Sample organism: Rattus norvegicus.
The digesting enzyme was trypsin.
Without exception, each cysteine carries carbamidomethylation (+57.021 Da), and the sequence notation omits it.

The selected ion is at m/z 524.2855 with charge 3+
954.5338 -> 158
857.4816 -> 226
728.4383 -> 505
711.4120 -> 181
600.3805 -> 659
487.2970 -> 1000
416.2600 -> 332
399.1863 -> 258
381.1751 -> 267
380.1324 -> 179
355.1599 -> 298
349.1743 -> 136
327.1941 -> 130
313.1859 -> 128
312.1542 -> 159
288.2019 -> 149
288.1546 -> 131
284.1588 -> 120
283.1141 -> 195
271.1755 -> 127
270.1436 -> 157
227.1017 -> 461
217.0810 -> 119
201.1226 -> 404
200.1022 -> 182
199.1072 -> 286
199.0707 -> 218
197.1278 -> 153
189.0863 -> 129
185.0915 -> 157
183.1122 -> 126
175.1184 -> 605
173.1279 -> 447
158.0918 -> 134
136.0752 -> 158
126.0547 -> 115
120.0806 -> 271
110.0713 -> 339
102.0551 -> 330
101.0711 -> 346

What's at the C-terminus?
Arginine, R.

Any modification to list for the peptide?
None.

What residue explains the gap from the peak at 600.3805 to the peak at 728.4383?
Difference 128.0578, in line with glutamine (Q) (residue mass 128.0586).

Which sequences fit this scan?
1. ESISLSPEQLAQLR: high, 99%

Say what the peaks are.
| m/z | ion |
|---|---|
| 101.0711 | Imm-Q |
| 102.0551 | a_1 |
| 158.0918 | y_1-NH3 |
| 173.1279 | internal SI-CO |
| 175.1184 | y_1 |
| 183.1122 | internal SI-H2O |
| 185.0915 | internal SP |
| 189.0863 | a_2 |
| 199.0707 | b_2-H2O |
| 199.1072 | internal PE-CO |
| 200.1022 | internal AQ |
| 201.1226 | internal SI |
| 217.0810 | b_2 |
| 227.1017 | internal PE |
| 270.1436 | internal SIS-H2O |
| 271.1755 | y_2-NH3 |
| 288.1546 | internal SIS |
| 288.2019 | y_2 |
| 312.1542 | b_3-H2O |
| 313.1859 | internal QLA |
| 355.1599 | internal PEQ |
| 399.1863 | b_4-H2O |
| 416.2600 | y_3 |
| 487.2970 | y_4 |
| 600.3805 | y_5 |
| 711.4120 | y_6-NH3 |
| 728.4383 | y_6 |
| 857.4816 | y_7 |
| 954.5338 | y_8 |

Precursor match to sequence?
The deviation from the calculated m/z of 524.2860 is -1.0 ppm.